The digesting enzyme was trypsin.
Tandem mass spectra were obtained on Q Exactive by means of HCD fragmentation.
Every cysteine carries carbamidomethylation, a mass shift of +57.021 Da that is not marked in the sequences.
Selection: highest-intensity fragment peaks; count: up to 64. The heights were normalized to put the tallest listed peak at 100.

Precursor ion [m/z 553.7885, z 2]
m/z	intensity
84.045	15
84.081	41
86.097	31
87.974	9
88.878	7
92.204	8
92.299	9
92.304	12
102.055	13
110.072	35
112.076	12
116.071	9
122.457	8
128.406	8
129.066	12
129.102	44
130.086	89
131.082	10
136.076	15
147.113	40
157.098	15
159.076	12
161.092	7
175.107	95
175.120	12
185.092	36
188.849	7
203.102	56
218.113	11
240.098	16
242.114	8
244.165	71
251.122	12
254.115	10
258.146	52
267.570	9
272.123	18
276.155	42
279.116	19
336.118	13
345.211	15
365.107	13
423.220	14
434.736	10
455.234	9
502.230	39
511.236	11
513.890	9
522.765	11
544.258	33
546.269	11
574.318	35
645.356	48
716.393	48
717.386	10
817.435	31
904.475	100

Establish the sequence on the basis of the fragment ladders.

Precursor neutral mass is 1105.562 Da (m/z 553.7885, charge state 2+).

y series, C-terminal end first, starting from the mass of water plus a proton (19.018):
y1 147.113: +128.095 = K
y2 244.165: +97.052 = P
y3 345.211: +101.046 = T
y 574.318: +229.107 = possibly Q + T (order not shown)
y 645.356: +71.038 = A
y 716.393: +71.037 = A
y 817.435: +101.042 = T
y 904.475: +87.040 = S
Step from the last y ion to MH+: 202.09 = possibly A + M, or T + T (order not shown)

Partial sequence: (202.09 Da)STAA(229.107 Da)TPK.

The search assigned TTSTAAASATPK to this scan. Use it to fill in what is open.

- TT: calculated 202.095, observed 202.09
- ASA: calculated 229.106, observed 229.107
Its calculated mass is 1105.562 Da, and the precursor gives 1105.562.

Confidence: near certain
Labelled peaks: 84.081 (imm(K-NH3)), 129.102 (y(1)-H2O+), 130.086 (y(1)-NH3+), 131.082 (internal AS-CO), 147.113 (y(1)+), 159.076 (internal AS), 175.107 (a(2)+), 185.092 (b(2)-H2O+), 203.102 (b(2)+), 244.165 (y(2)+), 272.123 (b(3)-H2O+), 345.211 (y(3)+), 574.318 (y(6)+), 645.356 (y(7)+), 716.393 (y(8)+), 817.435 (y(9)+), 904.475 (y(10)+)